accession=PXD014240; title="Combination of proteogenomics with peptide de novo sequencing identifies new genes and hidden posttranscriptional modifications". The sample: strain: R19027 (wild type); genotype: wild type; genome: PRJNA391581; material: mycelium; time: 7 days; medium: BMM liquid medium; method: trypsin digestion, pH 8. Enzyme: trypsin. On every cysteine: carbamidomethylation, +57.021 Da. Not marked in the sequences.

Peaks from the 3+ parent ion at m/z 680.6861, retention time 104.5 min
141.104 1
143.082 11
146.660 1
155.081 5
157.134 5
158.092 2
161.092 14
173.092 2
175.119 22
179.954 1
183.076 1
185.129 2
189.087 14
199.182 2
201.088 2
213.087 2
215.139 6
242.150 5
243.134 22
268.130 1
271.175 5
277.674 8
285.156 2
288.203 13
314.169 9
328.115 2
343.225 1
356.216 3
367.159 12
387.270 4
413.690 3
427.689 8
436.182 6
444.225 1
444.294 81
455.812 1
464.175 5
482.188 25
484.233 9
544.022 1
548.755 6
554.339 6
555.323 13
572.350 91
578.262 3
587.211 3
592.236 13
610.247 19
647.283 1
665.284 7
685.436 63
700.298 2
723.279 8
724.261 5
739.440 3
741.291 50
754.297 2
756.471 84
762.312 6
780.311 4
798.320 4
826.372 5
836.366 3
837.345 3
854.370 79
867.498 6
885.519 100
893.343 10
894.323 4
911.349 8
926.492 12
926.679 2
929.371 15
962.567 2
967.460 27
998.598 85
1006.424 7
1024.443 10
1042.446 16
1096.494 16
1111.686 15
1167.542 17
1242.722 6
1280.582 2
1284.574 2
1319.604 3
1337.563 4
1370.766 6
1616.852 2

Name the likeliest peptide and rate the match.
STPGPDDQMIIEAIQGVLR
Conf.: 0.99
Other candidates: nothing close

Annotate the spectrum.
155.081: PG internal, 157.134: AI-CO internal, 158.092: y(1)-NH3, 161.092: a(2), 173.092: EA-CO internal, 175.119: y(1), 183.076: EA-H2O internal, 185.129: AI internal, 189.087: b(2), 201.088: EA internal, 213.087: PD internal, 215.139: IE-CO internal, 242.150: IQ internal, 243.134: IE internal, 268.130: b(3)-H2O, 271.175: y(2)-NH3, 285.156: QGV internal, 288.203: y(2), 314.169: IEA internal, 328.115: PDD internal, 343.225: y(6)++, 356.216: IIE internal, 367.159: PGPD internal, 387.270: y(3), 444.294: y(4), 482.188: PGPDD internal, 555.323: y(5)-NH3, 572.350: y(5), 587.211: PDDQM internal, 610.247: PGPDDQ internal, 685.436: y(6), 700.298: PDDQMI internal, 739.440: y(7)-NH3, 756.471: y(7), 780.311: b(8)-H2O, 798.320: b(8), 867.498: y(8)-H2O, 885.519: y(8), 911.349: b(9)-H2O, 926.492: y(17)++, 929.371: b(9), 998.598: y(9), 1024.443: b(10)-H2O, 1042.446: b(10), 1111.686: y(10), 1242.722: y(11), 1284.574: b(12), 1370.766: y(12)

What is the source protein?
Chitin synthase A (SMACR_01799, A0A8S9A0I3), residues 1760 to 1778.